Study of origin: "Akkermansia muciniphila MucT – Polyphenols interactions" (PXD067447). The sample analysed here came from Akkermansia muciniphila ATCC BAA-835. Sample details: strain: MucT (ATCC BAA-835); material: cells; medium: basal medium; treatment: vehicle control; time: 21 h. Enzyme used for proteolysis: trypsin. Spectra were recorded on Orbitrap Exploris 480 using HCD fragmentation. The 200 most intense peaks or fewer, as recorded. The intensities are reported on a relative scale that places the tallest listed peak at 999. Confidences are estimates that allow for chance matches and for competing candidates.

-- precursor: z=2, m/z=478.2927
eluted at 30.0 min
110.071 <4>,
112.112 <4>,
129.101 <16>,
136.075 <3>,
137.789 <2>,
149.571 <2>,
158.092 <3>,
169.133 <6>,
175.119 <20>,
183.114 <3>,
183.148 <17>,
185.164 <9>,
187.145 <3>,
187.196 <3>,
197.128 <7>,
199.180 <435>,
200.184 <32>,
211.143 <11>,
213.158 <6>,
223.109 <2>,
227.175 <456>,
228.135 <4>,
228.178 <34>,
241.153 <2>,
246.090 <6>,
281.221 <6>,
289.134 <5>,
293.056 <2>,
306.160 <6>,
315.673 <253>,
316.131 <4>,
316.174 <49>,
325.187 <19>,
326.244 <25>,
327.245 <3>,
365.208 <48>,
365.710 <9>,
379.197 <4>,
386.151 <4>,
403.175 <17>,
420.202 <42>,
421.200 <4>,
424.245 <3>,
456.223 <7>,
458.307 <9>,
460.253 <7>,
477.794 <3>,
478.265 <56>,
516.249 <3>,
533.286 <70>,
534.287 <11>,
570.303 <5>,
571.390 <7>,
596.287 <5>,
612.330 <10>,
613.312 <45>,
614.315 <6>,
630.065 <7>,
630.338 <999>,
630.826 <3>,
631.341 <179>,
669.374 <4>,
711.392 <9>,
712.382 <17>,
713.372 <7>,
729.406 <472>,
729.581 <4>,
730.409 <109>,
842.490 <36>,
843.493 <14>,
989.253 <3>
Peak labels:
158.092	y1-NH3
169.133	VP-CO internal
175.119	y1
183.148	PL-CO internal
185.164	IV-CO internal
197.128	VP internal
199.180	a2
200.184	a2 13C
211.143	PL internal
213.158	IV internal
227.175	b2
228.135	LN internal
228.178	b2 13C
246.090	NM internal
289.134	y2-NH3
306.160	y2
315.673	y5++
316.174	y5++ 13C
325.187	PLN internal
326.244	b3
327.245	b3 13C
365.208	y6++
365.710	y6++ 13C
403.175	y3-NH3
420.202	y3
533.286	y4
534.287	y4 13C
613.312	y5-NH3
614.315	y5-NH3 13C
630.338	y5
631.341	y5 13C
712.382	y6-NH3
729.406	y6
730.409	y6 13C
842.490	y7
843.493	y7 13C
Possible identities:
  LIVPLNMR (prob. 0.99)
Molecular formula: C43H78N12O10S
Calculated monoisotopic mass: 954.5685 Da
Precursor error: +2.5 ppm
Matched intensity: 94%
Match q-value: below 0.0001
Protein's organism: Akkermansia muciniphila
Precursor neutral mass: 954.571 Da